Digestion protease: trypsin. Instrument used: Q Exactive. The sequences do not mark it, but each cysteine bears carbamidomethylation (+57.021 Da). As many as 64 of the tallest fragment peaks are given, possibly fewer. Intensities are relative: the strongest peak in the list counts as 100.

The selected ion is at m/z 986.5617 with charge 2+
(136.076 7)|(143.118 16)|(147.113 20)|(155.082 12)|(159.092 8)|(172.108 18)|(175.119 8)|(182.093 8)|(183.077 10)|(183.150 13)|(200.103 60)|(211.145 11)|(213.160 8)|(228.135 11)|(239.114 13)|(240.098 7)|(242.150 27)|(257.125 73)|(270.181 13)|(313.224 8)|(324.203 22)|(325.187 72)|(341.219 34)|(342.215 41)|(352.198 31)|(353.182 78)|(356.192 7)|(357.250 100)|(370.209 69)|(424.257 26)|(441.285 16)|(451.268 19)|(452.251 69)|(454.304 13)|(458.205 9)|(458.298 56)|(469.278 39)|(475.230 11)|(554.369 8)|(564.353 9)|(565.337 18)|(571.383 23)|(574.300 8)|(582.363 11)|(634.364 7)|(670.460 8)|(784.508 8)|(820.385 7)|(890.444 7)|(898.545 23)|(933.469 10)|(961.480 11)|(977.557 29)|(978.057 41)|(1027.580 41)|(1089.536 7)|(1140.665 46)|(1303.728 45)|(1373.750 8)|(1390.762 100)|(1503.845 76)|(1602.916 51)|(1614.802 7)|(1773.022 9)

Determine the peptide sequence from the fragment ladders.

The precursor has m/z 986.5617 and charge 2+, which gives a neutral mass of 1971.109 Da.

From a start of water plus a proton (19.018), the y ions read from the C-terminal end:
y1 147.113: +128.095 = K
y3 357.250: +210.137 = possibly L/I + P (order not shown)
y4 458.298: +101.048 = T
y5 571.383: +113.085 = L/I
y? 898.545: +327.162 = a gap (residues unknown)
y? 1027.580: +129.035 = E
y? 1140.665: +113.085 = L/I
y? 1303.728: +163.063 = Y
y? 1390.762: +87.034 = S
y? 1503.845: +113.083 = L/I
y? 1602.916: +99.071 = V
y? 1773.022: +170.106 = possibly A + V, or G + L/I (order not shown)
Between the last y ion and the whole peptide (MH+): 199.09 = possibly A + Q (order not shown)

b ladder (N-terminus first), start = proton (1.007):
b2 200.103: +199.096 = possibly A + Q (order not shown)
b3 257.125: +57.022 = G
b4 370.209: +113.084 = L/I
b5 469.278: +99.069 = V
b6 582.363: +113.085 = L/I

Sequence with mass gaps: [199.096]GLVLSYLE[327.162]LT[210.137]K. L stands for leucine or isoleucine, which have the same mass.

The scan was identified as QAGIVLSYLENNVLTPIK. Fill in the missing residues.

QA weighs 199.096, for the gap of 199.096.
NNV weighs 327.154, for the gap of 327.162.
PI weighs 210.137, for the gap of 210.137.
Peptide mass: 1971.104 Da (calculated).

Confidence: high, 99%
Fragment annotation: 136.08 is imm Y | 147.11 is y1 | 172.11 is a2 | 182.09 is b2-18 | 183.08 is b2-17 | 183.15 is int. PI-28 | 200.10 is b2 | 211.15 is int. PI | 213.16 is int. IV | 239.11 is b3-18 | 240.10 is b3-17 | 242.15 is int. AGI | 257.13 is b3 | 270.18 is int. GIV | 341.22 is int. AGIV | 342.22 is a4 | 352.20 is b4-18 | 353.18 is b4-17 | 357.25 is y3 | 370.21 is b4 | 441.29 is a5 | 451.27 is b5-18 | 452.25 is b5-17 | 458.30 is y4 | 469.28 is b5 | 554.37 is a6 | 564.35 is b6-18 | 565.34 is b6-17 | 571.38 is y5 | 582.36 is b6 | 898.55 is y8 | 977.56 is p-18^2 | 978.06 is p-17^2 | 1027.58 is y9 | 1140.67 is y10 | 1303.73 is y11 | 1390.76 is y12 | 1503.85 is y13 | 1602.92 is y14 | 1773.02 is y16